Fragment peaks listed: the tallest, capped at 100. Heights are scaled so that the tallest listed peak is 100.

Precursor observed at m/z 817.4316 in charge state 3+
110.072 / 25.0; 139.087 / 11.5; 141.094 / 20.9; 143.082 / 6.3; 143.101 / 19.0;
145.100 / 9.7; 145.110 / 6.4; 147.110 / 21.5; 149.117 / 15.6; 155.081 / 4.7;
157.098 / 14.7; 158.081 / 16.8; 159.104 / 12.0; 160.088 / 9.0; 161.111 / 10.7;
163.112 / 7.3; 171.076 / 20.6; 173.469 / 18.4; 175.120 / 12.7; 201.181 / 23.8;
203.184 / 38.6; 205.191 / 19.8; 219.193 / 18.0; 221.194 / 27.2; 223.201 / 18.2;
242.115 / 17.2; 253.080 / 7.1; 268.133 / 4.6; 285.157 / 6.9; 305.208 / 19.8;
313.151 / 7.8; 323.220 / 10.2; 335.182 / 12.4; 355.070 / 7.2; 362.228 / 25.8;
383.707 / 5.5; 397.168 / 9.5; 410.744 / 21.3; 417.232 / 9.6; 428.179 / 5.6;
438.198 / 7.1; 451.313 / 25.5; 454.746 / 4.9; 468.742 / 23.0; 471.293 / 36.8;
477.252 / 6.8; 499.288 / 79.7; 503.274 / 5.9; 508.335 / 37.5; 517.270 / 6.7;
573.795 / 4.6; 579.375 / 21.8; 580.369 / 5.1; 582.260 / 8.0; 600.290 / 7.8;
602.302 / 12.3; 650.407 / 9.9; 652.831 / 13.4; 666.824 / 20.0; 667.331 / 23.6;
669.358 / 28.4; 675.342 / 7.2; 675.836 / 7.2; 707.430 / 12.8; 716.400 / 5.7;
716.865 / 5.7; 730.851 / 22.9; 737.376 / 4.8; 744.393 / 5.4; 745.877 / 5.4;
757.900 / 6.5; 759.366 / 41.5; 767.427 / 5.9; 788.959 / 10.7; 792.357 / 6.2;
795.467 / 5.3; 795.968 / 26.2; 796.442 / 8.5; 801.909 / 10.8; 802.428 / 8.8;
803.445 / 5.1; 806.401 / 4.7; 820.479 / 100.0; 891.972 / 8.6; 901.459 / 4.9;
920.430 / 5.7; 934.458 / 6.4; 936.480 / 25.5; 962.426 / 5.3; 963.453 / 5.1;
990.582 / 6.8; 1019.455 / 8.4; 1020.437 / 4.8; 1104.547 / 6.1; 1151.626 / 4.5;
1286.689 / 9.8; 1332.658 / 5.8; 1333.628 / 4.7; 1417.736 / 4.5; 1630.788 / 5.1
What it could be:
- (+304.21)-GHP(+15.99)GPP(+15.99)GPP(+15.99)GEQGLP(+15.99)GAAGK(+304.21) | likely
Measured neutral mass: 2449.273 Da
Fragment assignments:
y6	820.479
b2	499.288
b13(2+)	759.366
y2	508.335
a2	471.293
b4	669.358
b1	362.228
b7	936.480
y1	451.313
imm. H	110.072
b11(2+) iso1	667.331
b7(2+)	468.742
b12(2+)	730.851
y3	579.375
y6(2+)	410.744
internal-P(+15.99)G	171.076
b11(2+)	666.824
y5	707.430
b4(2+)	335.182
b10(2+)	602.302
y4	650.407
y11-H2O	1286.689
internal-PP(+15.99)GE	397.168
internal-P(+15.99)GPP(+15.99)G	438.198
y8	990.582
b8(2+)	517.270
y13(2+)	757.900
internal-AA	143.082
b11	1332.658
b5(2+)	383.707
b14	1630.788
b18-NH3(2+)	963.453
y6-NH3	803.445
internal-GP	155.081
b9(2+)	573.795
y12	1417.736

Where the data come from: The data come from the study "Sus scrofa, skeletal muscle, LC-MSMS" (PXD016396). The sample is from Sus scrofa domesticus. Experimental condition: run type: fraction series; strain: Duroc x Landrace x Large White crossbred; material: longissimus dorsi skeletal muscle; multiplexed diets: control (1.31% lysine), lysine deficiency (0.83% lysine), lysine rescue, pooled reference; fraction: 10. Protease for the digest: trypsin. Acquired on Orbitrap Fusion with HCD.